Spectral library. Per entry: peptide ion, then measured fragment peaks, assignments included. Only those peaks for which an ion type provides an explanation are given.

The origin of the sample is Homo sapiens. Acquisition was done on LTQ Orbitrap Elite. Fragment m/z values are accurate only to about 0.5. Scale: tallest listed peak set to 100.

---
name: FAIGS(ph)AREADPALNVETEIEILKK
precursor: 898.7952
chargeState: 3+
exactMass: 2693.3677
mz: [501.40, 585.11, 641.52, 658.39, 698.36, 715.11, 743.59, 812.57, 854.66, 973.78, 1000.54, 1001.54, 1070.51, 1097.45, 1098.52, 1102.70, 1103.73, 1104.86, 1133.37, 1189.95, 1201.77, 1202.89, 1315.85, 1316.85]
intensity: [17, 20, 17, 15, 29, 29, 21, 23, 17, 33, 56, 31, 25, 15, 37, 100, 32, 35, 20, 21, 32, 20, 40, 22]
ann: ["y4", "b12-H3PO4++", "b13-H3PO4++", "y11++", "b14-H3PO4++", "y12++", "y6", "b16-H3PO4++", "y7-H2O", "y8", "b10-H3PO4", "b10-H3PO4 13C", "a10 or y19++", "b20++ or b11-H3PO4", "b10", "y9", "y9 13C", "y20-H3PO4++ or b21-H3PO4++", "y21-H3PO4++", "y22-H3PO4++", "y10", "y10 13C", "y11", "y11 13C"]
Posterior probability: 99%

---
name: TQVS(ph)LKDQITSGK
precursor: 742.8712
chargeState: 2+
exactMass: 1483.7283
mz: [230.26, 291.39, 392.42, 398.42, 505.66, 511.51, 616.61, 633.45, 748.48, 754.50, 755.64, 876.60, 877.79, 995.82, 1093.80, 1096.89, 1156.91, 1183.85]
intensity: [27, 36, 58, 28, 37, 69, 29, 64, 96, 47, 24, 100, 55, 54, 31, 46, 47, 23]
ann: ["b2", "y3", "y4", "b4-H3PO4", "y5", "b5-H3PO4", "y6-NH3", "y6", "y7", "b7-H3PO4", "b7-H3PO4 13C", "y8", "y8 13C", "b9-H3PO4", "b9", "b10-H3PO4", "y10", "b11-H3PO4"]
Posterior probability: 98%

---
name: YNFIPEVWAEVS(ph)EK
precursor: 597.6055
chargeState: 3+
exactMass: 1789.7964
mz: [278.10, 371.77, 415.75, 425.16, 432.42, 443.15, 444.24, 464.80, 465.42, 510.30, 514.56, 521.26, 525.37, 538.28, 539.26, 627.49, 644.41, 653.31, 671.32, 683.98, 708.47, 742.34, 743.34, 757.40, 764.37, 765.57, 846.46, 863.49, 864.52, 928.43, 1049.62]
intensity: [11, 11, 28, 26, 18, 45, 48, 100, 13, 19, 19, 10, 18, 90, 17, 98, 11, 53, 23, 14, 12, 86, 14, 14, 51, 12, 20, 76, 25, 48, 16]
ann: ["b2", "y6++", "y7-H3PO4++", "b3", "b7++", "y3", "y4-H3PO4", "y7++", "y8-H3PO4++", "a4", "y8++", "b4-NH3", "b8++", "b4", "b4 13C", "y10++", "y6-H3PO4", "y5-H2O", "y5", "y11++", "y12-H3PO4++", "y6", "y6 13C", "y12++", "b6", "b6 13C", "b7-NH3", "b7", "b7 13C", "y7", "b8"]
Posterior probability: 99%

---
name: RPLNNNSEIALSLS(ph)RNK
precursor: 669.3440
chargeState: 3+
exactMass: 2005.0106
mz: [343.95, 398.85, 435.80, 454.46, 463.24, 486.29, 492.31, 520.06, 555.55, 599.37, 600.37, 612.09, 655.69, 686.45, 687.43, 799.55, 800.61, 824.93, 870.59, 871.46, 873.64, 876.64, 925.53, 930.74, 1038.50, 1039.52, 1109.52]
intensity: [11, 7, 12, 15, 12, 10, 13, 50, 100, 31, 11, 29, 7, 75, 31, 37, 21, 10, 27, 9, 17, 17, 39, 13, 11, 7, 21]
ann: ["y6-H3PO4++", "b7++", "y8-H3PO4++", "b8-H2O++", "b8++ or b4-H2O", "y4-H3PO4", "y9-H3PO4++", "b9++", "b10++", "y5-H3PO4", "y5-H3PO4 13C", "b11++", "b12++", "y6-H3PO4", "y6-H3PO4 13C", "y7-H3PO4", "y7-H3PO4 13C", "b15-H3PO4++", "y8-H3PO4", "y8-H3PO4 13C", "b15++", "y16-H3PO4++ or y15++", "y16++ or b8", "b16++", "b9", "b9 13C", "b10"]
Posterior probability: 85%
Runners-up: RPLNNNSEIALS(ph)LSRNK, probability 15%